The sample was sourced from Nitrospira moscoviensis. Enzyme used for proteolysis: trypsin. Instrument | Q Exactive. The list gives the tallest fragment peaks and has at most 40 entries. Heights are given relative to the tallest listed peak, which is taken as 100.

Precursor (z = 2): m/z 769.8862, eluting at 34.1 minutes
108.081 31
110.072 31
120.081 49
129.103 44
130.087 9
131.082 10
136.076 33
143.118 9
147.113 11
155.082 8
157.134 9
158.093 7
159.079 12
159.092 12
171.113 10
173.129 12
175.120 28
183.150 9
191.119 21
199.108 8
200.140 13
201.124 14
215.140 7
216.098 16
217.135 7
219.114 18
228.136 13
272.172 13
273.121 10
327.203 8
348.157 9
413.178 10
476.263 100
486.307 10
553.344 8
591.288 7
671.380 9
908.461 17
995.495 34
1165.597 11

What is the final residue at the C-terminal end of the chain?
Arginine, i.e. R.

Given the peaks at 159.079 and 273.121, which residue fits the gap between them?
A gap of 114.042 fits asparagine (N), residue mass 114.043.

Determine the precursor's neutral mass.
In daltons, 1537.758, from (m/z − 1.00728) × 2.

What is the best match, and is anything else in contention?
* SANTGISGFIDPFGR | 0.99

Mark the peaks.
476.263 → y4+
120.081 → Imm-F
995.495 → y9+
175.120 → y1+
908.461 → y8+
216.098 → int. NT
201.124 → int. IS
159.079 → b2+
173.129 → int. IS-CO
1165.597 → y11+
171.113 → int. GI
131.082 → a2+
273.121 → b3+
413.178 → b5-H2O+
143.118 → int. GI-CO
591.288 → y5+
158.093 → y1-NH3+

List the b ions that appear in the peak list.
b2 and b3.

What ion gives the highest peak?
Assignment for m/z 476.263: y4+, i.e. the last 4 residues (PFGR), charge 1+.

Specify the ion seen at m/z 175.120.
The signal at m/z 175.120 corresponds to y1+, namely the last residue (R), charge 1+.